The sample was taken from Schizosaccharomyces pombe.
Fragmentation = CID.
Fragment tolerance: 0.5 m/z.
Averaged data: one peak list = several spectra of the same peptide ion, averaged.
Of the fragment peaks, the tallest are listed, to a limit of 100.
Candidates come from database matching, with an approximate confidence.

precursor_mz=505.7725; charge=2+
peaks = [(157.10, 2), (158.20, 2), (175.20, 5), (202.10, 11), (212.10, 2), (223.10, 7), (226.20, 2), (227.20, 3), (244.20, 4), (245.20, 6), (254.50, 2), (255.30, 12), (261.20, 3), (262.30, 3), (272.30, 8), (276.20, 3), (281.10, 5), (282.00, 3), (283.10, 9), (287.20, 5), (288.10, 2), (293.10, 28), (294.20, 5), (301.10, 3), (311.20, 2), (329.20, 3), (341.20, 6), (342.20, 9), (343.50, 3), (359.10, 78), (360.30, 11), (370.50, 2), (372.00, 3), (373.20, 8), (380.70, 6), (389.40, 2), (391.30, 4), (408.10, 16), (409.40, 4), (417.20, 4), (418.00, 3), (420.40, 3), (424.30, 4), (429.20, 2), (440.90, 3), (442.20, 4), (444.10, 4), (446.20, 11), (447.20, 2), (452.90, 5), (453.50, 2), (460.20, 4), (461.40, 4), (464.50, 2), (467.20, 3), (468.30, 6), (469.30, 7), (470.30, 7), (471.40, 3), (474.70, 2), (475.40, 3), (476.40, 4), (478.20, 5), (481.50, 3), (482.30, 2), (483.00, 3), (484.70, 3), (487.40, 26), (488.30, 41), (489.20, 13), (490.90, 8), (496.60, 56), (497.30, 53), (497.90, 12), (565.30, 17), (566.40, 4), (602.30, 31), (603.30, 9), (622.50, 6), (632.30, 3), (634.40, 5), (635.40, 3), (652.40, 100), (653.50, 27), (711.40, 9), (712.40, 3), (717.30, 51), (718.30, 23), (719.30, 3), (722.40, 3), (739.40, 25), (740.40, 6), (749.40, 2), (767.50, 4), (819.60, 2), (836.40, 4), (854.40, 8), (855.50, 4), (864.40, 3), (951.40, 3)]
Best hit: RSDSPPVPR - 99%
Elemental formula: C42H71N15O14; Calculated monoisotopic mass: 1009.5305 Da; Protein's organism: Schizosaccharomyces pombe
Assignments:
  652.40 y6
  359.10 b3
  496.60 parent-H2O^2
  653.50 y6+i
  739.40 b7
  565.30 y5
  446.20 b4
  360.30 b3+i
  342.20 b3-NH3
  283.10 y5^2
  711.40 a7
  854.40 y8
  272.30 y2 or b5^2
  740.40 b7+i
  341.20 b3-H2O
  468.30 y4
  634.40 y6-H2O
  175.20 y1
  767.50 y7
  244.20 b2
  855.50 y8+i
  566.40 y5+i
  722.40 b7-NH3
  227.20 b2-NH3
  429.20 b4-NH3
  226.20 b2-H2O
  749.40 y7-H2O
  447.20 b4+i
  157.10 y1-H2O